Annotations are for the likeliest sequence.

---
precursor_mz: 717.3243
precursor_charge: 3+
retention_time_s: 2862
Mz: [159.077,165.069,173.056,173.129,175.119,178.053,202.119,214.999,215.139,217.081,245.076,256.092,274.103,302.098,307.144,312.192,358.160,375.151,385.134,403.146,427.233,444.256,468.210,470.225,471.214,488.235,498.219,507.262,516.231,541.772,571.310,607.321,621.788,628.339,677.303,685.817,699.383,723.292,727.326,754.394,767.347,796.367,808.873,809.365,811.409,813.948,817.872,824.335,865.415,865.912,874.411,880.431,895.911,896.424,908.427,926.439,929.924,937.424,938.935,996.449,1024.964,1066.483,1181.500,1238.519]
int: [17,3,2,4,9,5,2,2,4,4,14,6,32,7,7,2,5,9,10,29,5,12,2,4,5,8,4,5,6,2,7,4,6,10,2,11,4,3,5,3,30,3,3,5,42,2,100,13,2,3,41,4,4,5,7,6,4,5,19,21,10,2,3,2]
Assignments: y1 175.119, y4 444.256, y5 607.321, y6 754.394, y7 811.409, y8 926.439, y9 2+ 541.772, y10 2+ 621.788, y11 2+ 685.817, y12 2+ 767.347, y13 2+ 817.872, y14 2+ 874.411, y15 2+ 938.935, y16 2+ 996.449, y17 2+ 1024.964, b2 159.077, b3 274.103, b4 403.146, b5 516.231, y4-NH3 427.233, y8-H2O 908.427, y11-NH3 2+ 677.303, y13-H2O 2+ 808.873, y13-NH3 2+ 809.365, y14-H2O 2+ 865.415, y15-H2O 2+ 929.924, b3-H2O 256.092, b4-H2O 385.134, b5-H2O 498.219, a4 375.151, a5 488.235, internal-GD 173.056, internal-IT 215.139, internal-DE-CO 217.081, internal-DE 245.076, internal-GDE 302.098, internal-DEI 358.160, y14-H2O 2+ 13C 865.912
Candidate sequences:
1. TGDEITYQC(+57.02)RN(+0.98)GFYPATR - very strong, 99%
Elemental formula: C92H136N26O32S
Theoretical neutral mass: 2148.9535 Da
Precursor error: -1.1 ppm
Cleavages seen: 15 of 17
Protein match: Complement factor H (CFH, P08603)

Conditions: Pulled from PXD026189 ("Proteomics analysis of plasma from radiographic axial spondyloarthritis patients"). This sample is of Homo sapiens origin. Plasma proteomics of biologic-naive axial spondyloarthritis patients before and during treatment with the TNF inhibitor adalimumab, sampled at baseline, day 3-5, week 2 and week 14. Patients were classified as responders or non-responders by ASAS20 at week 14 to find markers of treatment effect and response. Proteolysis: trypsin. For these measurements the instrument was Q Exactive HF.